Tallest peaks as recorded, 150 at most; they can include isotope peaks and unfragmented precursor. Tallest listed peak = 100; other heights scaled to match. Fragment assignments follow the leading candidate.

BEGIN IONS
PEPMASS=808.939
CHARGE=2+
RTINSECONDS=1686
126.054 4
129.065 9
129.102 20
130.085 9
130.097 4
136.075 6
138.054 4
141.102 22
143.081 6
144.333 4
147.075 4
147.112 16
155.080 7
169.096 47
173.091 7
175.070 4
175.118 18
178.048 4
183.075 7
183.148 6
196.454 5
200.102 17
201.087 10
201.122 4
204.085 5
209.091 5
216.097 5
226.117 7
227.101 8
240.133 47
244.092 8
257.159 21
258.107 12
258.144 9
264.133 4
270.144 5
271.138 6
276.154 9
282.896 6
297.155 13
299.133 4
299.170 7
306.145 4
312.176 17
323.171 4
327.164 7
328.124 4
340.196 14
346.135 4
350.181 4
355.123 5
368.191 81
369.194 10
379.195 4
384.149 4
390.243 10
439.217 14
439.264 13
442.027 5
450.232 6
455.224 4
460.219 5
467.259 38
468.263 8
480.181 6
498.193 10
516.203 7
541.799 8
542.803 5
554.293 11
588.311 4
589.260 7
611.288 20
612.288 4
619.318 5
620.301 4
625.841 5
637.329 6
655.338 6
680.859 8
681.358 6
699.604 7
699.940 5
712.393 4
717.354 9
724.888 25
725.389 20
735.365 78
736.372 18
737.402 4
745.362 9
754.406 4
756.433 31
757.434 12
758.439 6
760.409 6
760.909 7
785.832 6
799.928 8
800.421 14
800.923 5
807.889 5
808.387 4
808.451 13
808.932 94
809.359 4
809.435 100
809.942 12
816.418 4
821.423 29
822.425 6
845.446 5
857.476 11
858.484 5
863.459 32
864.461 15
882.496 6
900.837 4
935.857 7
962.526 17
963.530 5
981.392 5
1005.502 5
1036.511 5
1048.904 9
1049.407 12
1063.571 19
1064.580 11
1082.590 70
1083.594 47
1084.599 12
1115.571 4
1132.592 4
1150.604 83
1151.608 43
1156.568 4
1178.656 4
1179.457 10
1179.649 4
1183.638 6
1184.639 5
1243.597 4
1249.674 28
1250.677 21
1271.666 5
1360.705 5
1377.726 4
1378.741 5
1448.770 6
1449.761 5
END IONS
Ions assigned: 147.112: y1 | 276.154: y2 | 439.217: y3 | 735.365: y6 | 863.459: y7 | 962.526: y8 | 1063.571: y9 | 1150.604: y10 | 1249.674: y11 | 1377.726: y12 | 1448.770: y13 | 724.888: y13++ | 760.409: y14++ | 169.096: b2 | 240.133: b3 | 368.191: b4 | 467.259: b5 | 554.293: b6 | 655.338: b7 | 754.406: b8 | 882.496: b9 | 1178.656: b12 | 129.102: y1-H2O | 130.085: y1-NH3 | 258.144: y2-H2O | 620.301: y5-H2O | 717.354: y6-H2O | 845.446: y7-H2O | 1132.592: y10-H2O | 1360.705: y12-NH3 | 680.859: y12-NH3++ | 350.181: b4-H2O | 450.232: b5-NH3 | 637.329: b7-H2O | 141.102: a2 | 340.196: a4 | 439.264: a5 | 799.928: precursor-H2O++ | 800.421: precursor-NH3++ | 808.932: precursor++ | 143.081: int(AA) | 200.102: int(AQ) | 201.122: int(TV) | 271.138: int(AAQ) | 297.155: int(PAQ) | 299.170: int(AQV) | 460.219: int(PAQY) | 589.260: int(PAQYE) | 136.075: imm Y | 369.194: b4 13C | 468.263: b5 13C | 681.358: y12-NH3++ 13C | 725.389: y13++ 13C | 736.372: y6 13C | 760.909: y14++ 13C | 800.923: precursor-NH3++ 13C | 809.435: precursor++ 13C | 809.942: precursor++ 13C2 | 864.461: y7 13C | 963.530: y8 13C | 1064.580: y9 13C | 1151.608: y10 13C | 1250.677: y11 13C | 1378.741: y12 13C | 1449.761: y13 13C
Sequence: PAAQVSTVKPAQYEK
Est. probability: 99%
Chemical formula: C72H117N19O23
Monoisotopic mass: 1615.8570 Da
Cleavages seen: 12 of 14
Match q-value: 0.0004
Protein: Calpastatin (cast, A0A671UB59)
Location: 35-49
Organism: Sparus aurata
Precursor neutral mass: 1615.863 Da
Order taken from the database: P10-Q12

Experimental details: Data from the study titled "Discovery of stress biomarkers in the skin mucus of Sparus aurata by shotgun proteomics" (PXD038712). organism=Sparus aurata. Recorded for this sample: material: skin mucus; treatment: hypoxia. The proteins were cleaved with trypsin. Acquisition instrument: Q Exactive.